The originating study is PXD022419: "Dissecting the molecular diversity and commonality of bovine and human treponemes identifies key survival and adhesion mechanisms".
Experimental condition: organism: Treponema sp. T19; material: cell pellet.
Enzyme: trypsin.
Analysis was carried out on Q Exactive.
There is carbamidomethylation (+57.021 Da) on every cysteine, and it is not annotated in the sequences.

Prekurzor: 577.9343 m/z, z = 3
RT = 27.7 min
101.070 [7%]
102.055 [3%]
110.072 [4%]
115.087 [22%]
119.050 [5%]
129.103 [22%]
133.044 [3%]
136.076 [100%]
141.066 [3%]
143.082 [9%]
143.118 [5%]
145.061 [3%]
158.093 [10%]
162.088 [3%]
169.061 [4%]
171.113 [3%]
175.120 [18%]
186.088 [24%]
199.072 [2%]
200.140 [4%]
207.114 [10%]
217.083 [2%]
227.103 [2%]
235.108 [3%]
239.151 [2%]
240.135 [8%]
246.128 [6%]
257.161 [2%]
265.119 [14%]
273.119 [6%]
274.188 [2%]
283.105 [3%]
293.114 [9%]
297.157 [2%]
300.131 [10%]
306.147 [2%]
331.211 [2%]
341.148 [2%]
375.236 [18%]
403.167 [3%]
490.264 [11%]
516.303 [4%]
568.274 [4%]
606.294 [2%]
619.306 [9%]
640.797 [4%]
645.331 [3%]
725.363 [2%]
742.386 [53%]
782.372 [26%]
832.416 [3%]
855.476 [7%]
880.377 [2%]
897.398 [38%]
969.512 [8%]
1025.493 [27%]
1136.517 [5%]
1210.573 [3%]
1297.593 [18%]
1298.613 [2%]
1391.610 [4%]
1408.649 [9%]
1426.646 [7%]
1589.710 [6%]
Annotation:
175.120 y1
274.188 y2
375.236 y3
490.264 y4
619.306 y5
782.372 y6
897.398 y7
1025.493 y8
1210.573 y10
1426.646 y12
1589.710 y13
143.082 b2
306.147 b3
158.093 y1-NH3
257.161 y2-NH3
880.377 y7-NH3
1136.517 y9-NH3
568.274 y9-H2O 2+
640.797 y11-NH3 2+
1408.649 y12-H2O
115.087 a2
145.061 SG internal
199.072 ES-H2O internal
207.114 AY-CO internal
217.083 ES internal
235.108 AY internal
265.119 YE-CO internal
273.119 SGQ internal
293.114 YE internal
101.070 immonium Q
102.055 immonium E
136.076 immonium Y
Assignment: AAYESGQKDYEDTVR
Estimated probability: 99%
Alternatives: none found
PTMs: none
Matched intensity: 64%
Cleavages seen: 11 of 14
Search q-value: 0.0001
Source protein: TolC family type I secretion outer membrane protein (HMPREF9195_01092, A0AA87TF24)
Precursor neutral mass: 1730.781 Da
Stretches of unproven order: E4-S5, G6-Q7
Likely co-fragmented peptide: NANLPENAGVR, charge 2, m/z 577.80; its peaks: b2 186.088, b3 300.131, y3 331.211, y6 645.331, y7 742.386, y8 855.476, y9 969.512